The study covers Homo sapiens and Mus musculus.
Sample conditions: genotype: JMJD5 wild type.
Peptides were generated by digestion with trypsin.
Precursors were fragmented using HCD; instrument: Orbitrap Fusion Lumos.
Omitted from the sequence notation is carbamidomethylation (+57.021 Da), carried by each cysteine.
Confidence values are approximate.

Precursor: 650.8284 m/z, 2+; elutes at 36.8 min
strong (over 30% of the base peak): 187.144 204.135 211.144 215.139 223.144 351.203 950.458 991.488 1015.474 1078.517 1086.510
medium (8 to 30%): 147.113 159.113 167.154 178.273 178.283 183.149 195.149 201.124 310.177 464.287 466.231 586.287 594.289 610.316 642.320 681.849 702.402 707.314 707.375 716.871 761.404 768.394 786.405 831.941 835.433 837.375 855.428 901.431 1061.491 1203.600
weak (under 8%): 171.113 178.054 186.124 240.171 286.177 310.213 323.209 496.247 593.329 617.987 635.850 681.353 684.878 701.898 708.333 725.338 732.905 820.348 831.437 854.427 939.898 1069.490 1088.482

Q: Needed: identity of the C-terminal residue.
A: K = lysine.

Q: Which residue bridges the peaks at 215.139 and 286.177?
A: Observed 71.038, residue mass 71.037, matched to alanine (A).

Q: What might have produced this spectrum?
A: TLANDSIFEYK (90%)

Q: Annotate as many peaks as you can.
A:
147.113 y1
310.177 y2
586.287 y4
786.405 y6
901.431 y7
1015.474 y8
1086.510 y9
215.139 b2
286.177 b3
768.394 y6-H2O
1069.490 y9-NH3
187.144 a2

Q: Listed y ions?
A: y1, y2, y4, y6, y7, y8 and y9.

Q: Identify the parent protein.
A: Zinc finger protein 484 (ZNF484, Q5JVG2, Homo sapiens), residues 146 to 156.

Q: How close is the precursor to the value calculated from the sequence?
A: The theoretical m/z is 650.8246, which gives an error of +5.8 ppm.

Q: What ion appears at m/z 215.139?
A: m/z 215.139 is due to b2, that is, the first 2 residues (TL), charge 1+.